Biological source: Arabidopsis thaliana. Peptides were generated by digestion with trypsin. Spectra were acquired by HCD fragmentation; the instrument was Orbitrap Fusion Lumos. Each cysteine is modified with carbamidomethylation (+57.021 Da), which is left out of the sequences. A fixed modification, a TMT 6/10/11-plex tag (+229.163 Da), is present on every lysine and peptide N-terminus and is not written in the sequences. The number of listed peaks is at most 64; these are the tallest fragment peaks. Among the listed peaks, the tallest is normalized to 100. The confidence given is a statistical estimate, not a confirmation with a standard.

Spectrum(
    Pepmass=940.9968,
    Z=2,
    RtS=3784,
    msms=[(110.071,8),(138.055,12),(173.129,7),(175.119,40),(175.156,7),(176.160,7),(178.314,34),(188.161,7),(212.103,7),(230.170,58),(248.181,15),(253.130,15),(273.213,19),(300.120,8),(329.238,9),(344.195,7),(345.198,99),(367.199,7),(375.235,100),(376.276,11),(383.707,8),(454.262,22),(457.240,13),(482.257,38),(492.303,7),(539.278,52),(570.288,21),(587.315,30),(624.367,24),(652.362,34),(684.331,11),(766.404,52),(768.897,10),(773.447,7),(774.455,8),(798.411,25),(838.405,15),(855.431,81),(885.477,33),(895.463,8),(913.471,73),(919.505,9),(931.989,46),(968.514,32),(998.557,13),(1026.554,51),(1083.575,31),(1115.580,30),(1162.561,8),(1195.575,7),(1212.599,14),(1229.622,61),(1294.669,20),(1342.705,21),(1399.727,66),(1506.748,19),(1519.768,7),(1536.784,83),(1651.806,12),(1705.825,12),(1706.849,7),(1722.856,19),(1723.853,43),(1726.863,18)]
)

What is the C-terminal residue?
The residue is arginine (R).

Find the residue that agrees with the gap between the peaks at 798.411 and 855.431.
The spacing of 57.020 matches glycine (G), whose residue mass is 57.021.

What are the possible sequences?
DHGINFIGPNPDSIR
How sure: 99%
Close rivals: n/a

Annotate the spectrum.
m/z 110.071: Imm-H
m/z 175.119: y1
m/z 212.103: int. PN
m/z 230.170: whole tag
m/z 300.120: int. PDS
m/z 345.198: b1
m/z 375.235: y3
m/z 454.262: a2
m/z 482.257: b2
m/z 539.278: b3
m/z 570.288: y5-NH3
m/z 587.315: y5
m/z 624.367: a4
m/z 652.362: b4
m/z 684.331: y6-NH3
m/z 766.404: b5
m/z 768.897: y14++
m/z 798.411: y7
m/z 838.405: y8-NH3
m/z 855.431: y8
m/z 885.477: a6
m/z 895.463: b6-H2O
m/z 913.471: b6
m/z 931.989: precursor-H2O++
m/z 968.514: y9
m/z 998.557: a7
m/z 1026.554: b7
m/z 1083.575: b8
m/z 1115.580: y10
m/z 1212.599: y11-NH3
m/z 1229.622: y11
m/z 1294.669: b10
m/z 1342.705: y12
m/z 1399.727: y13
m/z 1506.748: b12
m/z 1519.768: y14-NH3
m/z 1536.784: y14
m/z 1706.849: b14

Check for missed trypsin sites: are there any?
None were missed.

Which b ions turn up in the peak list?
b1, b2, b3, b4, b5, b6, b7, b8, b10, b12 and b14.